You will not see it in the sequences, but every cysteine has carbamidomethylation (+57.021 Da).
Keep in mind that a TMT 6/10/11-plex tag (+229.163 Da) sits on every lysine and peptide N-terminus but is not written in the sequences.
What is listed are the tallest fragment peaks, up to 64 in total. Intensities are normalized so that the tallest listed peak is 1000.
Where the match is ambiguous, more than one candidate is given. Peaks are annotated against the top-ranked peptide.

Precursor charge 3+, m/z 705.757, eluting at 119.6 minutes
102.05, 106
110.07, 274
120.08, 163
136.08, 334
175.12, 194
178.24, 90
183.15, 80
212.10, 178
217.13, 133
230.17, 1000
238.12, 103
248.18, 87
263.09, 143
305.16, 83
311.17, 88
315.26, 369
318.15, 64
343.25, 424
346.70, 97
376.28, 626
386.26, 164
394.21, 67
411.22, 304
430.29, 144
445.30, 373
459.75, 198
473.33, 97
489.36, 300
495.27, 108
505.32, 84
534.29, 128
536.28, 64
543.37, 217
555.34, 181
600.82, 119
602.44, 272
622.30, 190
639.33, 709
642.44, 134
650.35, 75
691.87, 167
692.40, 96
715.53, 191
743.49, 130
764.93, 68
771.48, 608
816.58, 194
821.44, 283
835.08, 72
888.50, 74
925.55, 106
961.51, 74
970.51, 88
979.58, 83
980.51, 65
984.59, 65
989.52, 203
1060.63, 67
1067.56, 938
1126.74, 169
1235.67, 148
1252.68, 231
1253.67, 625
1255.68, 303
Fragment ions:
y1: 376.28
y2: 489.36
y3: 602.44
y4: 715.53
y5: 816.58
y8: 1126.74
b1: 343.25
b3: 555.34
b4: 692.40
b4++: 346.70
b5: 821.44
b5++: 411.22
b6++: 459.75
b7: 989.52
b7++: 495.27
b9++: 600.82
b10++: 650.35
b11-H2O++: 691.87
a1: 315.26
PNV internal: 311.17
immonium E: 102.05
immonium H: 110.07
whole tag: 230.17
Candidate: IPDHEPAPNVTILLK 99%
Modified residues: only the fixed ones; Formula: C92[13C]8H165N21[15N]2O26; Cleavages seen: 12 of 14; Protein: Ribosome receptor lysine/proline rich domain-containing protein (RRBP1, A0ABI7VW53); Organism: Felis catus; Stretches of unproven order: P2-D3, P8-N9

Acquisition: The biological source of the sample is Felis catus. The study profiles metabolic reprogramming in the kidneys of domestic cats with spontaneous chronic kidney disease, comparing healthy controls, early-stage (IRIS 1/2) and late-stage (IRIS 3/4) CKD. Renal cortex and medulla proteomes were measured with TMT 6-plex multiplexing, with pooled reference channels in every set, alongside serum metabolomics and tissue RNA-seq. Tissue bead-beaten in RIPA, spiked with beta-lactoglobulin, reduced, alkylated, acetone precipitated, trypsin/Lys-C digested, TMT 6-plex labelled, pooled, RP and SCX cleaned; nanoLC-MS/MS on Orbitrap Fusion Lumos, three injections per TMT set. Sample details: material: kidney medulla. The proteins had been digested by trypsin. Note that the instrument was Orbitrap Fusion Lumos.